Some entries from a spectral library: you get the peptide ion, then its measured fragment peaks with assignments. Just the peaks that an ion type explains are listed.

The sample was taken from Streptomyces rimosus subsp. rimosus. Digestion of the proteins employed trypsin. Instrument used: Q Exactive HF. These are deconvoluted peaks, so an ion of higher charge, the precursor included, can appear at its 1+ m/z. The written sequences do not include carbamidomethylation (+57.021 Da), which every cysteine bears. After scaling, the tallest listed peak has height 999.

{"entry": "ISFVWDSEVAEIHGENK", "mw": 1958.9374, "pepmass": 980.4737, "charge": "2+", "productMz": [159.092, 173.129, 183.113, 201.124, 219.150, 235.107, 247.145, 261.156, 286.157, 302.115, 330.182, 334.177, 348.193, 401.183, 520.258, 548.253, 566.267, 567.257, 584.280, 633.345, 697.365, 748.363, 748.838, 808.392, 826.406, 897.444, 996.513, 1125.555, 1195.571, 1212.590, 1309.617, 1310.597, 1327.617, 1495.675, 1513.697, 1612.765, 1759.834], "relInt": [155, 38, 40, 114, 171, 104, 49, 83, 50, 39, 780, 138, 311, 55, 46, 36, 57, 53, 545, 57, 239, 38, 40, 36, 172, 354, 235, 121, 45, 454, 43, 66, 575, 175, 999, 162, 40], "annotation": ["imm(W)", "a(2)", "b(2)-H2O", "b(2)", "int(FV-CO)", "int(SF)", "int(FV)", "y(2)", "int(VW)", "int(WD)", "b(3)-H2O", "int(SFV)", "b(3)", "int(VWD)", "int(SFVW)", "int(FVWD)", "y(5)-H2O", "y(5)-NH3", "y(5)", "b(5)", "y(6)", "b(6)", "y(13)-NH3 2+", "y(7)-H2O", "y(7)", "y(8)", "y(9)", "y(10)", "y(11)-NH3", "y(11)", "y(12)-H2O", "y(12)-NH3", "y(12)", "y(13)-H2O", "y(13)", "y(14)", "y(15)"]}
Confidence: 99%

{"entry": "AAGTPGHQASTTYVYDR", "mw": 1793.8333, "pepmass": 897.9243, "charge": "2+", "productMz": [131.081, 143.082, 159.076, 175.120, 200.103, 256.129, 266.124, 273.156, 283.140, 290.147, 292.141, 301.151, 420.200, 436.184, 453.210, 491.240, 552.281, 564.291, 574.275, 592.288, 699.324, 702.333, 715.348, 720.344, 816.392, 888.923, 917.439, 1004.472, 1075.510, 1186.547, 1203.567, 1340.623, 1397.646, 1476.684, 1494.701, 1595.757, 1634.760], "relInt": [33, 58, 26, 204, 63, 34, 33, 26, 23, 22, 80, 43, 65, 21, 71, 45, 31, 17, 38, 67, 41, 21, 16, 40, 48, 108, 46, 210, 419, 74, 395, 300, 69, 131, 999, 33, 104], "annotation": ["int(GT-CO)", "b(2)", "int(GT)", "y(1)", "b(3)", "int(GTP)", "int(HQ)", "a(4)", "b(4)-H2O", "y(2)", "int(PGH)", "b(4)", "int(PGHQ)", "y(3)-NH3", "y(3)", "int(PGHQA)", "y(4)", "a(7)", "b(7)-H2O", "b(7)", "y(12) 2+", "b(8)-H2O", "y(5)", "b(8)", "y(6)", "prec-H2O 2+", "y(7)", "y(8)", "y(9)", "y(10)-NH3", "y(10)", "y(11)", "y(12)", "y(13)-H2O", "y(13)", "y(14)", "y(15)-H2O"]}
Confidence: 99%

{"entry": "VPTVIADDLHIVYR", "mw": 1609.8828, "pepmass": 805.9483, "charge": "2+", "productMz": [136.076, 158.093, 169.134, 171.114, 173.129, 175.120, 181.098, 185.165, 197.129, 199.108, 201.124, 213.160, 251.151, 280.167, 298.177, 338.183, 369.253, 379.237, 397.246, 411.262, 437.253, 550.336, 687.396, 707.890, 800.481, 915.508, 1030.534, 1101.574, 1214.659, 1313.729, 1414.773, 1511.824], "relInt": [144, 55, 238, 97, 75, 243, 137, 55, 209, 184, 78, 52, 77, 325, 481, 61, 110, 112, 169, 112, 141, 73, 150, 48, 266, 250, 359, 999, 944, 226, 394, 252], "annotation": ["imm(Y)", "y(1)-NH3", "a(2)", "int(PT-CO)", "int(TV-CO)", "y(1)", "int(PT-H2O)", "int(VI-CO)", "b(2)", "int(PT)", "int(TV)", "int(VI)", "int(LH)", "b(3)-H2O", "b(3)", "y(2)", "a(4)", "b(4)-H2O", "b(4)", "int(PTVI)", "y(3)", "y(4)", "y(5)", "y(12) 2+", "y(6)", "y(7)", "y(8)", "y(9)", "y(10)", "y(11)", "y(12)", "y(13)"]}
Confidence: 99%

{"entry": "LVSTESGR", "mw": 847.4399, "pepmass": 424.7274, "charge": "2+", "productMz": [72.082, 86.097, 112.087, 158.093, 161.093, 171.077, 175.119, 185.165, 187.109, 189.088, 213.160, 215.114, 232.141, 266.130, 300.121, 302.147, 309.647, 318.131, 319.173, 448.216, 549.265, 618.285, 619.270, 636.296, 717.352, 735.364], "relInt": [344, 762, 17, 27, 19, 18, 48, 814, 15, 27, 171, 14, 14, 13, 21, 33, 12, 12, 124, 69, 85, 33, 24, 999, 13, 97], "annotation": ["imm(V)", "imm(L/I)", "imm(R-NH3)", "y(1)-NH3", "int(ST-CO)", "int(ST-H2O)", "y(1)", "a(2)", "int(VS)", "int(ST)", "b(2)", "y(2)-NH3", "y(2)", "y(5)-H2O 2+", "int(STE-H2O)", "y(3)-NH3", "y(6)-H2O 2+", "int(STE)", "y(3)", "y(4)", "y(5)", "y(6)-H2O", "y(6)-NH3", "y(6)", "y(7)-H2O", "y(7)"]}
Confidence: 99%

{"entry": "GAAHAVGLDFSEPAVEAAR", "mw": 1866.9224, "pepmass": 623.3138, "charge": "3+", "productMz": [141.103, 143.118, 169.097, 171.113, 175.119, 209.102, 228.134, 235.107, 268.166, 286.139, 300.156, 309.167, 317.194, 337.161, 380.204, 397.210, 408.199, 446.236, 479.274, 507.269, 545.306, 564.291, 616.343, 649.379, 677.375, 696.370, 713.395, 792.401, 824.429, 842.436, 911.474, 929.471, 939.468, 1008.492, 1026.505], "relInt": [68, 81, 87, 38, 116, 28, 32, 31, 28, 24, 25, 26, 64, 44, 25, 23, 93, 104, 28, 138, 160, 65, 171, 29, 92, 24, 999, 207, 27, 64, 38, 84, 64, 70, 23], "annotation": ["int(PA-CO)", "int(AV-CO)", "int(PA)", "int(AV)", "y(1)", "int(AH)", "int(AVG)", "int(FS)", "int(PAV)", "int(GLD)", "int(AVE)", "a(4)", "y(3)", "b(4)", "a(5)", "int(EPAV)", "b(5)", "y(4)", "a(6)", "b(6)", "y(5)", "b(7)", "y(6)", "a(8)", "b(8)", "y(7)-NH3", "y(7)", "b(9)", "y(8)-H2O", "y(8)", "a(10)", "y(9)", "b(10)", "b(11)-H2O", "b(11)"]}
Confidence: 99%

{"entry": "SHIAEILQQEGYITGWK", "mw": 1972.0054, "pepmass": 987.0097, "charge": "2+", "productMz": [136.076, 147.113, 159.092, 197.104, 225.099, 251.150, 314.173, 315.130, 320.173, 333.192, 338.182, 390.213, 409.220, 427.254, 491.262, 510.266, 520.250, 538.263, 604.347, 623.352, 633.334, 651.347, 764.430, 767.410, 824.431, 892.491, 953.473, 1020.549, 1064.506, 1081.531, 1149.592, 1191.579, 1192.565, 1206.616, 1209.590, 1322.675, 1369.674, 1435.760, 1482.759, 1546.788, 1564.801, 1618.813, 1635.837, 1748.926], "relInt": [32, 50, 76, 65, 999, 26, 54, 40, 49, 55, 610, 127, 195, 25, 257, 66, 40, 455, 125, 68, 39, 317, 152, 54, 198, 83, 124, 32, 106, 120, 47, 28, 126, 43, 187, 348, 53, 180, 35, 29, 176, 33, 381, 193], "annotation": ["imm(Y)", "y(1)", "imm(W)", "a(2)", "b(2)", "int(HI)", "int(IAE)", "int(QEG)", "b(3)-H2O", "y(2)", "b(3)", "y(3)", "b(4)", "int(IAEI)", "y(4)", "a(5)", "b(5)-H2O", "b(5)", "y(5)", "a(6)", "b(6)-H2O", "b(6)", "b(7)", "y(6)", "y(7)", "b(8)", "y(8)", "b(9)", "y(9)-NH3", "y(9)", "b(10)", "y(10)-H2O", "y(10)-NH3", "b(11)", "y(10)", "y(11)", "b(12)", "y(12)", "b(13)", "y(13)-H2O", "y(13)", "y(14)-NH3", "y(14)", "y(15)"]}
Confidence: 99%